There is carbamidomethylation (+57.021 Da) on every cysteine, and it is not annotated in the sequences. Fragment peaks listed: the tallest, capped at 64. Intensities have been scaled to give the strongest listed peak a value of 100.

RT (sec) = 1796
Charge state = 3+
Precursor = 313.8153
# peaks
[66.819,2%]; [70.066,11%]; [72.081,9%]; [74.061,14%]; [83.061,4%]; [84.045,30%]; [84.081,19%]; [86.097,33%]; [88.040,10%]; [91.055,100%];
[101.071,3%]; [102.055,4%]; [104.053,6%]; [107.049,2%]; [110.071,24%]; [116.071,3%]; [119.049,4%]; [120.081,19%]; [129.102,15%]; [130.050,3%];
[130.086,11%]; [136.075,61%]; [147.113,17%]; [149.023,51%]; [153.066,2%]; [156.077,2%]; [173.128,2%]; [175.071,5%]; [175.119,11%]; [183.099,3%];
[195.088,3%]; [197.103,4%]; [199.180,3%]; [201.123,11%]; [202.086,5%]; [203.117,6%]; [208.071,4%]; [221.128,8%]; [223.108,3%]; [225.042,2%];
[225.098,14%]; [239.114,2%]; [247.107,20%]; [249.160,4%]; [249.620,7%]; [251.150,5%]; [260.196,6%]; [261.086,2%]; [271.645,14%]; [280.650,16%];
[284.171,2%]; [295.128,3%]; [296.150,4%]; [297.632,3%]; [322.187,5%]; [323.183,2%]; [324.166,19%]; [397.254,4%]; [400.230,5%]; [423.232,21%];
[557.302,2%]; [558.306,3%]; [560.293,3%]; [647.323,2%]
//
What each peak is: y1 +R 175.119 | y2 +F 322.187 | y3 +T 423.232 | y4 +H 560.293 | y4^2 280.650 | y5 +S 647.323 | y5^2 324.166 | y3-H2O^2 203.117 | y4-H2O^2 271.645 | a1 102.055 | imm T 74.061 | imm E-H2O 84.045 | imm H 110.071 | imm F 120.081 | imm Y 136.075
Candidate: EYSHTFR (very strong, 99%)
Molecular formula: C42H58N12O13 | Monoisotopic mass: 938.4246 Da | Bond coverage: 5 of 6 | Species: Mus musculus | Precursor neutral mass: 938.424 Da | Stretches of unproven order: E1-Y2

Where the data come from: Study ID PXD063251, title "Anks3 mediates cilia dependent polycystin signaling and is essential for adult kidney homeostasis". The sample comes from Mus musculus. Experimental condition: strain: Pkd1 flox/flox; Pax8rtTA; TetOCre; material: primary kidney cell culture; extract: anti-Anks3 immunoprecipitate, 75 kDa gel band. Digest: trypsin. Measurements were performed with Q Exactive Plus as the instrument.